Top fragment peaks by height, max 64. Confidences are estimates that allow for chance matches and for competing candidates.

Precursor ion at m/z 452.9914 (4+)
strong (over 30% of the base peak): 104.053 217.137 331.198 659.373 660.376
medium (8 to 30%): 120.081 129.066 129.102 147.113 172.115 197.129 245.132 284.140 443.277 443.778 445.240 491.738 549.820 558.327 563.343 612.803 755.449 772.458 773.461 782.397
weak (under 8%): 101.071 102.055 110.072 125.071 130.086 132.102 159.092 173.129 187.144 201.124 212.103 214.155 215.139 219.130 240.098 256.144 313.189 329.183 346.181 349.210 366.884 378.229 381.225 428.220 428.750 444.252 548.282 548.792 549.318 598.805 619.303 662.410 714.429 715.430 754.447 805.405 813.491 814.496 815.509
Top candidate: LSGIERANSVTWNPHK
Confidence: fairly high
Mass error: +2.0 ppm
Matched intensity: 9%
Observed mass: 1807.936 Da
Order not shown by the fragments: L1-S2, G3-V10, T11-N13, P14-H15
Labelled peaks: 102.055: Imm-E; 110.072: Imm-H; 129.102: y1-H2O; 130.086: y1-NH3; 147.113: y1; 159.092: Imm-W; 173.129: a2; 201.124: b2; 381.225: y3; 782.397: y6

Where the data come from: Material from Mus musculus was analysed. Experimental condition: strain: C57BL/10J; extract: SDS lysate, MED FASP LysC and trypsin digest. Proteolytic enzyme: trypsin. MS/MS on Q Exactive HF, fragmentation by HCD.